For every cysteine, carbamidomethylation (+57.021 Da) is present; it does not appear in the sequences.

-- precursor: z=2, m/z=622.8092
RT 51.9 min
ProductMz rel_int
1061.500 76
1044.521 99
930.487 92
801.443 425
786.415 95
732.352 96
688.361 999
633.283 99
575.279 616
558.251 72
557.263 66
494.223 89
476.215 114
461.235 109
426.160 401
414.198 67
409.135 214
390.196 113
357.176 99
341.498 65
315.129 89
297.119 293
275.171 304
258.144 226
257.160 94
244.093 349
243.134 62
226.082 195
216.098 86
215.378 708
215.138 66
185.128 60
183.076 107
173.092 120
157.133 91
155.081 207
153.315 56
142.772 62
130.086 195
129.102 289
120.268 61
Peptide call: EANELLNADQK, 0.99
Elemental formula: C51H85N15O21 | Theoretical neutral mass: 1243.6044 Da | Error: -0.5 ppm | Bonds covered: 8 of 10 | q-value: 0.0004 | Measured neutral mass: 1243.604 Da
Interpreted peaks: y1-H2O 129.102, y1-NH3 130.086, a2 173.092, b2-H2O 183.076, internal-EL-CO 215.138, internal-NE-CO 216.098, internal-NE-H2O 226.082, internal-EL 243.134, internal-NE 244.093, y2-H2O 257.160, y2-NH3 258.144, y2 275.171, b3-H2O 297.119, b3 315.129, internal-NEL 357.176, y3 390.196, internal-LNAD 414.198, b4-H2O 426.160, y4 461.235, b5 557.263, y5-NH3 558.251, y5 575.279, y6 688.361, y7 801.443, y8 930.487, y9 1044.521

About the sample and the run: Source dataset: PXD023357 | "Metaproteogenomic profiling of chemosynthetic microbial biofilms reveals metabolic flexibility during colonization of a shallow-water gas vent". The peptides come from proteins digested with trypsin.